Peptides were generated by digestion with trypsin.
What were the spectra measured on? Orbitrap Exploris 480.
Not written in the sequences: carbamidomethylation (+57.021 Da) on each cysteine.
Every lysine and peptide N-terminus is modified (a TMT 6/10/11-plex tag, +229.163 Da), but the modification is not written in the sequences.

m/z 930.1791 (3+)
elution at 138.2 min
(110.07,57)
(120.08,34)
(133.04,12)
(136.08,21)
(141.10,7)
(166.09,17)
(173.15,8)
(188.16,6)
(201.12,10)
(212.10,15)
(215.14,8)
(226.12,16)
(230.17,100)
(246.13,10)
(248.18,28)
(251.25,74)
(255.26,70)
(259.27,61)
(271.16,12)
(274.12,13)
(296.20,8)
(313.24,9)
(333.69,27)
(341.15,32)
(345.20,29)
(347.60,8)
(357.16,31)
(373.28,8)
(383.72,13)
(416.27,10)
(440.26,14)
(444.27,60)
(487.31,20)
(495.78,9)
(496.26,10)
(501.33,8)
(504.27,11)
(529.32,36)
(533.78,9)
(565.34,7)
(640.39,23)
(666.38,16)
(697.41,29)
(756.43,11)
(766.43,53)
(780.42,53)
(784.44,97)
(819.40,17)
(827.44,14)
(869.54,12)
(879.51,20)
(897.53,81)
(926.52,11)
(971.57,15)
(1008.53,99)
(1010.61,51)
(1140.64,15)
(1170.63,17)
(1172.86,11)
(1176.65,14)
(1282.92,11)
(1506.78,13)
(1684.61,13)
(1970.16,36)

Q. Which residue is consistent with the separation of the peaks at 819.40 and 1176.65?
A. The match is lysine (K) with a TMT 6/10/11-plex tag: gap 357.25, residue mass 357.26.

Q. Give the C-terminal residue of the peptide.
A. Phenylalanine, symbol F.

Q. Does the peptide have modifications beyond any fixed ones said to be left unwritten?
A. No.

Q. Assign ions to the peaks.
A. 166.09 is y1 +F | 819.40 is y7 | 1176.65 is y8 +K | 345.20 is b1 +D | 444.27 is b2 +V | 640.39 is b4 +PV | 697.41 is b5 +G | 784.44 is b6 +S | 897.53 is b7 +I | 1010.61 is b8 +I | 1170.63 is b9 +C | 1970.16 is b14 | 766.43 is b6-H2O | 879.51 is b7-H2O | 416.27 is a2 | 869.54 is a7 | 296.20 is internal-VPV | 341.15 is internal-PQD | 120.08 is imm F | 133.04 is imm C(cam) | 230.17 is cleaved tag

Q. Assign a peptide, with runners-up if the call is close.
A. {"DVPVGSIICITVEKPQDIEAF": 0.99}

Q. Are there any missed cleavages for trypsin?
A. None.